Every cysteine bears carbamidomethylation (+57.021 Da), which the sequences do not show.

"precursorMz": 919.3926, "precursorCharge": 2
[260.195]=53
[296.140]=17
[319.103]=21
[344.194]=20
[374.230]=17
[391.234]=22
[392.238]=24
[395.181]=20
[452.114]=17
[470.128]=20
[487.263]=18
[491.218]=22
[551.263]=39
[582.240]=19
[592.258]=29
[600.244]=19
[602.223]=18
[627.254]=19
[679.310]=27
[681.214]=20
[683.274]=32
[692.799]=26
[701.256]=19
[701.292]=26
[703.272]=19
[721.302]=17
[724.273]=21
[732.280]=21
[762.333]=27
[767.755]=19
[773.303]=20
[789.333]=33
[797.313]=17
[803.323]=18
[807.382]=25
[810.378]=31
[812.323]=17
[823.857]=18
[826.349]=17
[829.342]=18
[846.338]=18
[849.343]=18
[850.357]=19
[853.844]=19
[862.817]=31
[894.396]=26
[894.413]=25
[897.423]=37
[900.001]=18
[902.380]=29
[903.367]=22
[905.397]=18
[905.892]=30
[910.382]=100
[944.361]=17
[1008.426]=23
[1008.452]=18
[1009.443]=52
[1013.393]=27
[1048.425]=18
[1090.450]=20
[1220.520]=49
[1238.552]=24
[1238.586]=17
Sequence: GEGTCITQ[-17.0265]NSQQCMLK, likely
Measured neutral mass: 1836.771 Da
Fragment annotation: 260.195 [y2]; 319.103 [int(GTC)]; 391.234 [y3]; 551.263 [y4]; 600.244 [b6-H2O]; 679.310 [y5]; 701.292 [b7-H2O]; 789.333 [y13-NH3²⁺]; 807.382 [y6]; 812.323 [b8-H2O]; 826.349 [y14²⁺]; 894.413 [y7]; 910.382 [precursor-H2O²⁺]; 944.361 [b9]; 1008.452 [y8]; 1013.393 [b10-H2O]; 1220.520 [y10]

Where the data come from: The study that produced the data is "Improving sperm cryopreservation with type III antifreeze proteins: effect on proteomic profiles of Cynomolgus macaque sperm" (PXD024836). Cleavage enzyme: trypsin. Instrument of acquisition: timsTOF Pro.